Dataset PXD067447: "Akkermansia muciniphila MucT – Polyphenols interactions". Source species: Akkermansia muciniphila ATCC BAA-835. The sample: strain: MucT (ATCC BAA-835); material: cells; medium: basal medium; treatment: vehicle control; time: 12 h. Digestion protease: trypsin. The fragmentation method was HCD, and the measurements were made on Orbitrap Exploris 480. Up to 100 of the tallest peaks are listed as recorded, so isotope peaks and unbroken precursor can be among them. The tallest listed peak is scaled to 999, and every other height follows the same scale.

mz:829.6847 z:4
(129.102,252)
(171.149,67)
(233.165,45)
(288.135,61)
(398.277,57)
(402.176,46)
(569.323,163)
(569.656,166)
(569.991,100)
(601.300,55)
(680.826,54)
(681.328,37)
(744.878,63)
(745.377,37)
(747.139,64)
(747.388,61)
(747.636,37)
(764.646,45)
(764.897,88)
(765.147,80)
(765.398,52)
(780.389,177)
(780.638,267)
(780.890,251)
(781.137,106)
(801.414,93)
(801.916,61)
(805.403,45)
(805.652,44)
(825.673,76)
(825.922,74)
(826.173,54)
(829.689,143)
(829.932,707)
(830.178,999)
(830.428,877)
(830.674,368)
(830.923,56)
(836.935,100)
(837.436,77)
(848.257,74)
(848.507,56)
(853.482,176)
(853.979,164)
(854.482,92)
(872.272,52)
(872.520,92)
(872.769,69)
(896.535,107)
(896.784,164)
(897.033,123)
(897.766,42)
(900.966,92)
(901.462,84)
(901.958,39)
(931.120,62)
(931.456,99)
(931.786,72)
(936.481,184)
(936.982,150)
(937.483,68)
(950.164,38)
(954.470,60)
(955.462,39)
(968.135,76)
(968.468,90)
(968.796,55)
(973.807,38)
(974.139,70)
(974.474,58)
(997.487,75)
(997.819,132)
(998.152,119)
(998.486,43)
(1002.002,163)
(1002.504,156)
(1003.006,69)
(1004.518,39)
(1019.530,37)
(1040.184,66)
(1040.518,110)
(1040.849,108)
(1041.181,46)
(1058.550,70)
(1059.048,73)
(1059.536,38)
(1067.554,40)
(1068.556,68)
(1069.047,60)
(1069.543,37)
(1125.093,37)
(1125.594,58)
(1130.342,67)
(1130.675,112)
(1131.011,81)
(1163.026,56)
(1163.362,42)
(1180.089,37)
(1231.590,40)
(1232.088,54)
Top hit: FIAHDADLALLEADDPRPFKGIRPFEFSK
Assignment confidence: 90%
Lower-ranked matches: none
Modifications: none | Molecular formula: C154H231N39O43 | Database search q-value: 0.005 | Source protein: 2-alkenal reductase (Amuc_0669, B2UPX1) | Protein positions: 119-147 | Order not fixed by the main ion series: F1-I2, A3-A9, E12-D15, P16-K29
Fragment matches:
m/z 129.102: y1-H2O
m/z 853.482: y14++
m/z 569.656: y14+++ M+1
m/z 853.979: y14++ M+1
m/z 569.323: y14+++
m/z 829.689: precursor++++
m/z 569.991: y14+++ M+2
m/z 854.482: y14++ M+2
m/z 764.897: y27++++ M+1
m/z 765.147: y27++++ M+2
m/z 1068.556: y18++
m/z 954.470: b9
m/z 1125.594: y19++ M+1
m/z 765.398: y27++++ M+3
m/z 764.646: y27++++
m/z 233.165: a2
m/z 1067.554: b10
m/z 1059.536: y18-H2O++
m/z 1125.093: y19++